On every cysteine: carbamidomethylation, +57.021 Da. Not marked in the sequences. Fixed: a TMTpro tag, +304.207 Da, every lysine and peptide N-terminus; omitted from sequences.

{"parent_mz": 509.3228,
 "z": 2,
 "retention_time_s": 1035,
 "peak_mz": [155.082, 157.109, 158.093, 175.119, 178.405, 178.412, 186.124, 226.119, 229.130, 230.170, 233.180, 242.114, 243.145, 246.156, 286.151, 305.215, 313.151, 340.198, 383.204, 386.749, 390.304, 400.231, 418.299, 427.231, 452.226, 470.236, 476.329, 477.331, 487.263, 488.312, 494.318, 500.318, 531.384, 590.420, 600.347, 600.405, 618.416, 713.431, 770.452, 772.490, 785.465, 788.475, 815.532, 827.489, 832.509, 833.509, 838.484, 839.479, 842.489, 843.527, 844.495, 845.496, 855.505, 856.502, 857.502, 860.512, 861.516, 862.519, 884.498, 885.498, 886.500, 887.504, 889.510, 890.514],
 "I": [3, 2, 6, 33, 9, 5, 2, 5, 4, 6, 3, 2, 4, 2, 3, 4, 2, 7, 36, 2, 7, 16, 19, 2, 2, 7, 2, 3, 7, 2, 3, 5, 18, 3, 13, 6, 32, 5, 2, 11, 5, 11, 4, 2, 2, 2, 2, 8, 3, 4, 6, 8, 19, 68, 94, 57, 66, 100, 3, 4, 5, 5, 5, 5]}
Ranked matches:
1) LLSPGAR [0.98]
Matched intensity: 32%; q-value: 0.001; Source protein: Catechol O-methyltransferase (COMT, P21964); Location: 129-135; Measured neutral mass: 1016.631 Da
Fragment assignments: 157.109 y1-H2O, 158.093 y1-NH3, 175.119 y1, 226.119 internal-PGA, 229.130 y2-NH3, 242.114 internal-SPG, 246.156 y2, 286.151 y3-NH3, 305.215 intact tag, 313.151 internal-SPGA, 383.204 y4-NH3, 390.304 a1, 400.231 y4, 418.299 b1, 470.236 y5-NH3, 487.263 y5, 500.318 parent-H2O 2+, 531.384 b2, 590.420 a3, 600.347 y6, 600.405 b3-H2O, 618.416 b3, 772.490 b5, 815.532 a6, 843.527 b6

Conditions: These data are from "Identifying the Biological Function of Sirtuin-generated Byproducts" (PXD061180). The specimen is from Homo sapiens. The sample: strain: HCT116; material: cell lysate; extract: soluble fraction after 48-58 °C heat gradient; multiplexed treatments: water control, O-acetyl-ADP-ribose, ADP-ribose, nicotinamide, NAD, AMP (1 mM each). Proteins were subjected to digestion with trypsin. The peptide ions were fragmented by HCD; the mass spectrometer was Orbitrap Fusion Lumos.